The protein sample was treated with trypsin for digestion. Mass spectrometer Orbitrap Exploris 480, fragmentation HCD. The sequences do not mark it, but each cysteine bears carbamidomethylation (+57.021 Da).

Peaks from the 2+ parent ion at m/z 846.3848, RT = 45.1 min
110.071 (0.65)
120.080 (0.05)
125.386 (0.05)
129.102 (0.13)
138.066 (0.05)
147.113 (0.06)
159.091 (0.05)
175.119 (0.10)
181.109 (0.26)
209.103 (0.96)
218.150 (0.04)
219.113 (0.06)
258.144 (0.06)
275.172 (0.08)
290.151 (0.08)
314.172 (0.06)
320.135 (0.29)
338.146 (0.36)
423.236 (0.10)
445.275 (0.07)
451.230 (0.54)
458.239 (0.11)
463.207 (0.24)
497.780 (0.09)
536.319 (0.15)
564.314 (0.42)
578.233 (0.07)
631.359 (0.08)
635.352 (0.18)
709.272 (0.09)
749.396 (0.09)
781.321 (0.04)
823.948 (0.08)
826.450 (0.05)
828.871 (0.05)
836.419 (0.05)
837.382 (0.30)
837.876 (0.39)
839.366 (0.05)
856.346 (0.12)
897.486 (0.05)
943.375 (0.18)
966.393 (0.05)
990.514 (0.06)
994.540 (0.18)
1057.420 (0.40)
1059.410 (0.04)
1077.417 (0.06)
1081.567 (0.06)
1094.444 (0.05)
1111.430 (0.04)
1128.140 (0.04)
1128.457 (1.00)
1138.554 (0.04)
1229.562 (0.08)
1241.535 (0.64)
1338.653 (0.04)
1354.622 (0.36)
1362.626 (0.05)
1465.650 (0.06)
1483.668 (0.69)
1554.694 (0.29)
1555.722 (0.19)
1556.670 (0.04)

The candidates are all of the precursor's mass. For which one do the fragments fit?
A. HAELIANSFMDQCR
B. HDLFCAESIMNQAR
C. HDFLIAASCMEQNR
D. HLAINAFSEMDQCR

A; HAELIANSFMDQCR.

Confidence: 99%
Matched peaks:
mz,ion
175.119,y1
463.207,y3
578.233,y4
709.272,y5
856.346,y6
943.375,y7
1057.420,y8
1128.457,y9
1241.535,y10
1354.622,y11
1483.668,y12
1554.694,y13
209.103,b2
338.146,b3
451.230,b4
564.314,b5
635.352,b6
749.396,b7
836.419,b8
1229.562,b11
1111.430,y9-NH3
1465.650,y12-H2O
320.135,b3-H2O
181.109,a2
423.236,a4
536.319,a5
837.382,precursor-H2O 2+
837.876,precursor-NH3 2+
314.172,internal-AEL
110.071,Imm-H
120.080,Imm-F